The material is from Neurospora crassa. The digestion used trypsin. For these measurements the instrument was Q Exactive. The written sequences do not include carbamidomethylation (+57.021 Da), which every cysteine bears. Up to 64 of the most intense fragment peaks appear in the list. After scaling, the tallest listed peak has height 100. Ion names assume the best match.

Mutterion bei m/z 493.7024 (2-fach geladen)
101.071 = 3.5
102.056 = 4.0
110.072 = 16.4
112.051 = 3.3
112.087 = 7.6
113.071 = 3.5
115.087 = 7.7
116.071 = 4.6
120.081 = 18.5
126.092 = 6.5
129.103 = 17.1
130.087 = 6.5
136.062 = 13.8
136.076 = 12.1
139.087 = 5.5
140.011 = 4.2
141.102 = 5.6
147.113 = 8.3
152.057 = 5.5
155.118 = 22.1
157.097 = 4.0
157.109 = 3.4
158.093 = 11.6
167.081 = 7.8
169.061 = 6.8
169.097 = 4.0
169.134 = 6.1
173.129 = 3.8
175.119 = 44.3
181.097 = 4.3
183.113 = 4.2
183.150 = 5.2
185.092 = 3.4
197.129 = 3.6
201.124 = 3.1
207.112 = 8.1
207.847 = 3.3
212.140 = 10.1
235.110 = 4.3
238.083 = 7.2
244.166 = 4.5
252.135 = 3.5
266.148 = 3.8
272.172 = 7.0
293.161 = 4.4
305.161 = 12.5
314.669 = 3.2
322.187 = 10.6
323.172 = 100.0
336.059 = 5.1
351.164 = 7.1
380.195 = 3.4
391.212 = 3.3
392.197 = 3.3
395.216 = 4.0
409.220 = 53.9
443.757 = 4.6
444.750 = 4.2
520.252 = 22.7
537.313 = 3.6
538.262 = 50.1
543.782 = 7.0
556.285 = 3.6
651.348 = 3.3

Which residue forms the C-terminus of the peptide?
It is arginine (R).

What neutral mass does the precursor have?
(m/z − 1.00728) × 2 = 985.390 Da.

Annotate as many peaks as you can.
101.071 imm Q | 102.056 imm E | 112.087 imm R-17 | 120.081 imm F | 157.109 y1-18 | 158.093 y1-17 | 169.061 b2 | 175.119 y1 | 238.083 b3-98 | 305.161 y2-17 | 322.187 y2 | 336.059 b3 | 351.164 b4-98 | 391.212 y3-18 | 392.197 y3-17 | 409.220 y3 | 520.252 y4-18 | 538.262 y4 | 651.348 y5

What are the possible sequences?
{"[Gln->pyro-Glu]-QGS[Phospho]LESFR": "99%"}

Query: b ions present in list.
b2 and b3.

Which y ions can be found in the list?
y1, y2, y3, y4 and y5.

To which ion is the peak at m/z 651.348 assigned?
The identity of the m/z 651.348 peak is y5: the last 5 residues (LESFR), charge 1+.